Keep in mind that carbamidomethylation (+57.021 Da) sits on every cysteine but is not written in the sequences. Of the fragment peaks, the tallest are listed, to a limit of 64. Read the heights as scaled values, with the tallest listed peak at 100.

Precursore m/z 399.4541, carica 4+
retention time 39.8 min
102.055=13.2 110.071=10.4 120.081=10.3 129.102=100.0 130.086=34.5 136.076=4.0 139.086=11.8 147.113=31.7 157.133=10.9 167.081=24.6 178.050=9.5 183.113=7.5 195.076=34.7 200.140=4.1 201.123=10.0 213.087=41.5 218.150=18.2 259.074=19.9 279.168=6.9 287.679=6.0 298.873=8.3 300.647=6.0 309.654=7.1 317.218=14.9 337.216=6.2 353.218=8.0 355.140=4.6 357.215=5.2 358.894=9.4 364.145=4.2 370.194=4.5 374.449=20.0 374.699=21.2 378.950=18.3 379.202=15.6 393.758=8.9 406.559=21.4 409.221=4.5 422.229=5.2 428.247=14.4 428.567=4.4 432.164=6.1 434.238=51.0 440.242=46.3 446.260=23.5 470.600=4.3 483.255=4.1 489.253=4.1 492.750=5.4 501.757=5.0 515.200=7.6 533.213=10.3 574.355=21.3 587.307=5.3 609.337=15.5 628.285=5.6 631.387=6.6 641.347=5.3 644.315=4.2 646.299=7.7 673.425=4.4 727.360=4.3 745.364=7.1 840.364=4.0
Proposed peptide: EM(+15.99)TCRDIVKEVAK
Probability correct: 99%
Other contenders: -
Modifications: oxidation on M2 | Formula: C65H115N19O23S2 | Precursor error: +1.1 ppm | Protein: Proteasome subunit alpha type-3 (PSMA3, P25788) | Residues: 184-196 | Protein's organism: Homo sapiens | Measured neutral mass: 1593.787 Da | Order not shown by the fragments: R5-D6
Peak assignments:
y1-H2O+: 129.102
y11+++: 440.242
b2-CH4SO+: 213.087
y1-NH3+: 130.086
y1+: 147.113
y4+: 446.260
y10+++: 406.559
y5+: 574.355
b2-H2O+: 259.074
y2+: 218.150
y10++: 609.337
y3+: 317.218
y4-H2O+: 428.247
a1+: 102.055
int. TCRD: 533.213
y2-NH3+: 201.123
y7++: 393.758
y9+++: 353.218
y5-NH3++: 279.168
y6++: 337.216
int. CRD: 432.164
y5++: 287.679
int. VKE: 357.215
y6+: 673.425
y12+++: 489.253
y2-H2O+: 200.140

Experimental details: Species sampled: Homo sapiens. Proteins were cut into peptides with trypsin. The peptide ions were fragmented by HCD.